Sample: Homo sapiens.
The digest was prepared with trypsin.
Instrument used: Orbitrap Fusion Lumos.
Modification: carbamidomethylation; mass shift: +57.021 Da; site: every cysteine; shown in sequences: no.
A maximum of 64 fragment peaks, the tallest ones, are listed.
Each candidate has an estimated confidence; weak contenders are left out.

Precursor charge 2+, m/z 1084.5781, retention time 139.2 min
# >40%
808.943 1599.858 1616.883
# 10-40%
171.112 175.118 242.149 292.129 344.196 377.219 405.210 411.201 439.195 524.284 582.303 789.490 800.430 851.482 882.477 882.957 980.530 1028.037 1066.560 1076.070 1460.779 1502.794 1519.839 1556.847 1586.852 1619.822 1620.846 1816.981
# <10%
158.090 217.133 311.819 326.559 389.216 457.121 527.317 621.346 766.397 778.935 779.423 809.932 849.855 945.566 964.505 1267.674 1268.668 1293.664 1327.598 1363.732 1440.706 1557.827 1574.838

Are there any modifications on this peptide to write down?
Nope.

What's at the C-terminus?
The residue is arginine (R).

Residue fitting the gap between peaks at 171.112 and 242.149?
The residue matching the gap of 71.037 is alanine (A), residue mass 71.037.

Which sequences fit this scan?
IGAYFPPLSLEELRPYFR
Confidence in the match: confident, 99%
Not ruled out: n/a

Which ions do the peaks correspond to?
808.943 (y13++); 1616.883 (y13); 1599.858 (y13-NH3); 582.303 (y4); 882.477 (y14++); 800.430 (y13-NH3++); 377.219 (a4); 175.118 (y1); 242.149 (b3); 1519.839 (y12); 1586.852 (b14); 292.129 (int. GAY); 439.195 (int. GAYF); 1076.070 (precursor-NH3++); 171.112 (b2); 1502.794 (y12-NH3); 851.482 (y6); 405.210 (b4); 1028.037 (y17++); 980.530 (y7); 158.090 (y1-NH3)